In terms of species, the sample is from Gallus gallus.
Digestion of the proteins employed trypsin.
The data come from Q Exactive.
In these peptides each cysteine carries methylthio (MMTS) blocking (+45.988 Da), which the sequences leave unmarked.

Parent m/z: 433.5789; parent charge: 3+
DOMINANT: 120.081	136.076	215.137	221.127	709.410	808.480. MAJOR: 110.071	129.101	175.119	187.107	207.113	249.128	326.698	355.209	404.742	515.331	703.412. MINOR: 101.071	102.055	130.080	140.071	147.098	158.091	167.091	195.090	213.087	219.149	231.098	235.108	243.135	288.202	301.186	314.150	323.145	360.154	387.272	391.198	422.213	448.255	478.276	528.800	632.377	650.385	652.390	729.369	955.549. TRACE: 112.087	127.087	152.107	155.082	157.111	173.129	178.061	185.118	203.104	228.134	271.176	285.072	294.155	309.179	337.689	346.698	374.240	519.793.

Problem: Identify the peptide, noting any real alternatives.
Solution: LETFVGHQVLR, 99%

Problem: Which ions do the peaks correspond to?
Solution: 101.071 Imm-Q | 102.055 Imm-E | 110.071 Imm-H | 112.087 Imm-R-NH3 | 120.081 Imm-F | 158.091 y(1)-NH3 | 175.119 y(1) | 195.090 GH internal | 203.104 ET-CO internal | 213.087 ET-H2O internal | 215.137 a(2) | 228.134 QV internal | 231.098 ET internal | 243.135 b(2) | 271.176 y(2)-NH3 | 288.202 y(2) | 294.155 VGH internal | 323.145 GHQ internal | 326.698 y(5)^2 | 346.698 y(6)-NH3^2 | 355.209 y(6)^2 | 387.272 y(3) | 404.742 y(7)^2 | 422.213 VGHQ internal | 478.276 y(8)^2 | 515.331 y(4) | 519.793 y(9)-H2O^2 | 528.800 y(9)^2 | 652.390 y(5) | 709.410 y(6) | 808.480 y(7) | 955.549 y(8)